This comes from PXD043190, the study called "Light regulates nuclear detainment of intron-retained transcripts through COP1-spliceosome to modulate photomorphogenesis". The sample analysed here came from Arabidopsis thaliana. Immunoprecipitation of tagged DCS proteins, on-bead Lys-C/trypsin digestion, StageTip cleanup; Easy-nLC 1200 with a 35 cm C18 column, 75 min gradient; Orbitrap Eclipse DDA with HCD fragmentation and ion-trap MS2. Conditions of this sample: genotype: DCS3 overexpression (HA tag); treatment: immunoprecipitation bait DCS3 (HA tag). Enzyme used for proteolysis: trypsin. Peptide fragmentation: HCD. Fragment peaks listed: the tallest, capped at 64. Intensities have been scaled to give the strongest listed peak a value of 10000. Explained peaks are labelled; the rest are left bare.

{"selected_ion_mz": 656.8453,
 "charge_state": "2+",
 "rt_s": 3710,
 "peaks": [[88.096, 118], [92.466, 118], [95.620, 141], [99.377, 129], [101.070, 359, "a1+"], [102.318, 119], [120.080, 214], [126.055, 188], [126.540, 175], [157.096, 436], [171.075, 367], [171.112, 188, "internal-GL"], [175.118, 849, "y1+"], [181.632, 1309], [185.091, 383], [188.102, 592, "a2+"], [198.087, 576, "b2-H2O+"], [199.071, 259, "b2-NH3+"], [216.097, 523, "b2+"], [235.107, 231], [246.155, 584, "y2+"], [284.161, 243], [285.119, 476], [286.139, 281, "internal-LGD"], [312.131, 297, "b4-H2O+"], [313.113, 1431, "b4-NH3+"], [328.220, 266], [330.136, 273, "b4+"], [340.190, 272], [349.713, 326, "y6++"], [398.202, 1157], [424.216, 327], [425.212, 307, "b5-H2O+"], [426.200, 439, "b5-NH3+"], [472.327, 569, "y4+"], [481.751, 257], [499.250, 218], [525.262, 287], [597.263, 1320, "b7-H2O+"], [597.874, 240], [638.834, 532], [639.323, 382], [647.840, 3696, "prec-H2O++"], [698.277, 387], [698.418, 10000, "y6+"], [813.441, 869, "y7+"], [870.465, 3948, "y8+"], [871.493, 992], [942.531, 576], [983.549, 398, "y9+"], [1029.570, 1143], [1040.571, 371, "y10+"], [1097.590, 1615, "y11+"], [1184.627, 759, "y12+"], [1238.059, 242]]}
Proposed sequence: QSGGLGDPELLAR [99%]
Modifications: none | Formula: C55H93N17O20 | Calculated monoisotopic mass: 1311.6783 Da | Mass error: -1.7 ppm | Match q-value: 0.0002 | Neutral mass: 1311.676 Da